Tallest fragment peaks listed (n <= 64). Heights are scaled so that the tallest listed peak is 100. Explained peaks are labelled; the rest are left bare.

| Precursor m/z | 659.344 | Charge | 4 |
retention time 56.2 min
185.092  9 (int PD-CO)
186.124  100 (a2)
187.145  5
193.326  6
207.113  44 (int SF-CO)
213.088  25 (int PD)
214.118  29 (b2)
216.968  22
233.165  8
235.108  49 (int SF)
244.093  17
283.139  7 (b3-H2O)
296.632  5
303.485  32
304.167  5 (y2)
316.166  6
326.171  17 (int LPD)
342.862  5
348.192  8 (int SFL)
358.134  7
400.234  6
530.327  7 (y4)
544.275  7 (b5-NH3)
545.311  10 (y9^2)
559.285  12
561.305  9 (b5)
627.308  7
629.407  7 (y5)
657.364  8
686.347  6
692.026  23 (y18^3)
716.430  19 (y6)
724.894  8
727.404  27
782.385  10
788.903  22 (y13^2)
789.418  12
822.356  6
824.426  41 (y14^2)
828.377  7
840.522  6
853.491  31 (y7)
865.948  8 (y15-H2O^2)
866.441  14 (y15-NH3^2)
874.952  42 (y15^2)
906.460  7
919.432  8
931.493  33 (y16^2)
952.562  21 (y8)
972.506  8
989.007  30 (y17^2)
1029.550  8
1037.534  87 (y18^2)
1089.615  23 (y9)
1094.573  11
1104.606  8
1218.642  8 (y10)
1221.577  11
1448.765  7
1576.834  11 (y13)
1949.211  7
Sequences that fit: {"NVSFLPDLTAEQTEHVHSVLLER": 0.99}
Calculated monoisotopic mass: 2633.3449 Da; Backbone bonds with an ion: 15 of 22; Organism: Drosophila melanogaster; Order taken from the database: N1-V2, S3-L5, E11-T13, E22-R23

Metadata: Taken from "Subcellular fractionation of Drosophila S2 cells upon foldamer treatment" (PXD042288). Taxon: Drosophila melanogaster. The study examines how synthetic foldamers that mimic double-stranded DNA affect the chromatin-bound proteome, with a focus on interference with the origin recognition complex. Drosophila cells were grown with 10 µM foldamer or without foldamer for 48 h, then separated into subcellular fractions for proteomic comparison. Recorded for this sample: material: cultured cells; medium: Schneider's Drosophila medium; time: 48 h. Peptides were generated by digestion with trypsin. Mass spectrometer: Q Exactive HF. Fragmentation method: HCD.